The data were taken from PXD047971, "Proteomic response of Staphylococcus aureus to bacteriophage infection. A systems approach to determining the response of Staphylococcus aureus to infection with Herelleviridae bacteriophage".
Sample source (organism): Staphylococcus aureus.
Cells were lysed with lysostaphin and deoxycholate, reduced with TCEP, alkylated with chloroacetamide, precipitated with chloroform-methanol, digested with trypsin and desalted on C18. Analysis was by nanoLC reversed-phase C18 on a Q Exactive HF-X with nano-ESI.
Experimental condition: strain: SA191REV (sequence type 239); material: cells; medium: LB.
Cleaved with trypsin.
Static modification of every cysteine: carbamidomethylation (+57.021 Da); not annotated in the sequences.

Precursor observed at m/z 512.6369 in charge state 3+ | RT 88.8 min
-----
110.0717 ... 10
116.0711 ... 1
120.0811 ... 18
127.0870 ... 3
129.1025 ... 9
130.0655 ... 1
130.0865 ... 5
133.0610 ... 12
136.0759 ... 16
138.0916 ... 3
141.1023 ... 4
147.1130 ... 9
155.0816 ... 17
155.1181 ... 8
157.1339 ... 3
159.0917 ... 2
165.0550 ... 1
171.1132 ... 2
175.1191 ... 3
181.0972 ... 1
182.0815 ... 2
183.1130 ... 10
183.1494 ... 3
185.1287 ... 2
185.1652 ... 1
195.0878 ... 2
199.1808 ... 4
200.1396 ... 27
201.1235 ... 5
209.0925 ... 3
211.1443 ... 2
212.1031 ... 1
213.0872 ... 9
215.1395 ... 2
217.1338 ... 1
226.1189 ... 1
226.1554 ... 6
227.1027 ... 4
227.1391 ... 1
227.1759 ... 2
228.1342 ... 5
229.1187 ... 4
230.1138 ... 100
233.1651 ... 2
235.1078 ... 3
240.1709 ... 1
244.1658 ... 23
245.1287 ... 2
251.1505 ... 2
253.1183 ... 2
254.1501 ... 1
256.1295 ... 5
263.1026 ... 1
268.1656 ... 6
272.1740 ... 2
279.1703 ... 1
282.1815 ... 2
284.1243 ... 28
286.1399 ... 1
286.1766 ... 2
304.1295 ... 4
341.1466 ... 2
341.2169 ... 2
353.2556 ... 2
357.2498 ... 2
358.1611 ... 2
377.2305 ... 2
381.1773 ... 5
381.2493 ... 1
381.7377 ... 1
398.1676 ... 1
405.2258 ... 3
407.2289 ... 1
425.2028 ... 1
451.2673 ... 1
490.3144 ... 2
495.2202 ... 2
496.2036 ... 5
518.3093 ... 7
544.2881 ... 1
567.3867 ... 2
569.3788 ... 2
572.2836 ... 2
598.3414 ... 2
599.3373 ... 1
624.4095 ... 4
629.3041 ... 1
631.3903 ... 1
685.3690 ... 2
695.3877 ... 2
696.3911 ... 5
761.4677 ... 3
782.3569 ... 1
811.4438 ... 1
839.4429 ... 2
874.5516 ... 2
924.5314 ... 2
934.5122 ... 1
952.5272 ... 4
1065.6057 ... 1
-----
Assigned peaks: 110.0717: immonium H | 129.1025: y1-H2O | 130.0865: y1-NH3 | 136.0759: immonium Y | 147.1130: y1 | 200.1396: a2 | 226.1554: y2-H2O | 227.1391: y2-NH3 | 228.1342: b2 | 244.1658: y2 | 268.1656: internal-GPI | 341.2169: b3 | 357.2498: y3 | 381.2493: internal-GPIL | 405.2258: internal-LHGP | 567.3867: y5 | 598.3414: y11 2+ | 624.4095: y6 | 761.4677: y7 | 874.5516: y8
Top hit: NLLGTYLHGPILPK 0.99
Precursor mass error: +1.1 ppm
Matched intensity: 27%
Bonds covered: 9 of 13
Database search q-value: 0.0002
Order not fixed by the main ion series: N1-L2, G4-Y6, P10-I11